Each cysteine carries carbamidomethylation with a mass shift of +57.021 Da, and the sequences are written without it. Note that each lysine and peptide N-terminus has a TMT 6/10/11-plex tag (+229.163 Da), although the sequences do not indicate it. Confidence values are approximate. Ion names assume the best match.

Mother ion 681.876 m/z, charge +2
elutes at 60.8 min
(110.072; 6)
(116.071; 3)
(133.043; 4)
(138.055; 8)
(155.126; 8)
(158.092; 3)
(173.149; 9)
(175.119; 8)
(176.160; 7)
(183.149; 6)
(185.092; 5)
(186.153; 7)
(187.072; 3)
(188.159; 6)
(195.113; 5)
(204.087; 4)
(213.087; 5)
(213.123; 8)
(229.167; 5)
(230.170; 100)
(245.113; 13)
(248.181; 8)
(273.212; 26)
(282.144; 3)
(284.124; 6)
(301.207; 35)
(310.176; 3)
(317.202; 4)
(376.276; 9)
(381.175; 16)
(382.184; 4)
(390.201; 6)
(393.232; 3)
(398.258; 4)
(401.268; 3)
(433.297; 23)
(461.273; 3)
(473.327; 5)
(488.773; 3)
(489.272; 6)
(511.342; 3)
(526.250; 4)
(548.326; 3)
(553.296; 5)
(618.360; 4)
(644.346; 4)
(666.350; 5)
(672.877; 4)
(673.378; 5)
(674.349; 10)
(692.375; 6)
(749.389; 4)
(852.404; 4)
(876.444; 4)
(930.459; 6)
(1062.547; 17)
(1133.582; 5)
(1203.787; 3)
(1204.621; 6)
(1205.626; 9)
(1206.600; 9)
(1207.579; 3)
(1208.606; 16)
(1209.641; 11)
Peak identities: 376.276 = y1+ +K; 433.297 = y2+ +G; 548.326 = y3+ +D; 692.375 = y5+ +GS; 852.404 = y6+ +C; 1062.547 = y8+ +PI; 301.207 = b1+ +A; 398.258 = b2+ +P; 511.342 = b3+ +I; 930.459 = b7+; 273.212 = a1+; 672.877 = prec-H2O++; 133.043 = imm C(cam); 230.170 = tag ion; 673.378 = prec-H2O++ M+1
Call: APICGSDGK (99%)
Mods: only the fixed ones | Elemental formula: C52[13C]8H101N13[15N]2O18S | Share of listed intensity explained: 46% | Cleavages seen: 7 of 8 | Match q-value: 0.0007 | Precursor neutral mass: 1361.737 Da

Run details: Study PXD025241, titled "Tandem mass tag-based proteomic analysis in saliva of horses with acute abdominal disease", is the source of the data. Organism(s): Equus caballus. The study asks how the salivary proteome of horses changes with acute abdominal disease, to find possible biomarkers. Saliva from diseased horses and healthy horses was labelled with TMT 6-plex and run in multiplexed sets, each containing a pooled internal standard. The sample: material: saliva; mixed conditions: acute abdominal disease and healthy horses with pooled internal standard. The proteins had been digested by trypsin. Spectra from Q Exactive Plus.